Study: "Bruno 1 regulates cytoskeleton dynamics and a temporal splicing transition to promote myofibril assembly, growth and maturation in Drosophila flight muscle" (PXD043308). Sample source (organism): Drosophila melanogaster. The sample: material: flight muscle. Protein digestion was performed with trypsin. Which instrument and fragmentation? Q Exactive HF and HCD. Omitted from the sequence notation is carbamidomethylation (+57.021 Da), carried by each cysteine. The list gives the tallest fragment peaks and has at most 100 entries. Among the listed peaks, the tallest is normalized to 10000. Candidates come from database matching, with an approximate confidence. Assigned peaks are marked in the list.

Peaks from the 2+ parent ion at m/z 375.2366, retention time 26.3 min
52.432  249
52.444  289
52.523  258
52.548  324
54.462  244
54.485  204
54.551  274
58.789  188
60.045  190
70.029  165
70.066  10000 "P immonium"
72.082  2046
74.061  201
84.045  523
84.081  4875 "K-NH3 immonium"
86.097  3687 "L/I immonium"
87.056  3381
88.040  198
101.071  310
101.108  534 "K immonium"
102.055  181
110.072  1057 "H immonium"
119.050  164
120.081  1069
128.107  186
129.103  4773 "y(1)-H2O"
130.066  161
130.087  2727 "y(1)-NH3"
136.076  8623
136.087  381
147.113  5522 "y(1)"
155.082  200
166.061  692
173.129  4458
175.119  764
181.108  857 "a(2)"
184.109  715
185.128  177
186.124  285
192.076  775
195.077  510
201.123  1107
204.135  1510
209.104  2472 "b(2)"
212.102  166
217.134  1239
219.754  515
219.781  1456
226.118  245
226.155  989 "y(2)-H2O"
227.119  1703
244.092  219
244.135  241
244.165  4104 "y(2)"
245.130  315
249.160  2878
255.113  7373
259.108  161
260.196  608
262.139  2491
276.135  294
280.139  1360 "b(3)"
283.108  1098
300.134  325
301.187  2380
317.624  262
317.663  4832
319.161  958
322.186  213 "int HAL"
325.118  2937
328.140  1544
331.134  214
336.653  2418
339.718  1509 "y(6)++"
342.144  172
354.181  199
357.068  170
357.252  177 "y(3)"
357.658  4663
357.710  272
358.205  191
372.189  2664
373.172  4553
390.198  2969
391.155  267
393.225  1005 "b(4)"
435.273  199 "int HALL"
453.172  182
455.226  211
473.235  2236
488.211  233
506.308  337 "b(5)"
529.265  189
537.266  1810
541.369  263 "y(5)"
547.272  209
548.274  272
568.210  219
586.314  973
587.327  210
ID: AHALLPK (almost certain)
Elemental formula: C35H60N10O8 | Monoisotopic mass: 748.4596 Da | Precursor error: -1.2 ppm | Neutral mass: 748.459 Da | Residues the ladder does not order: none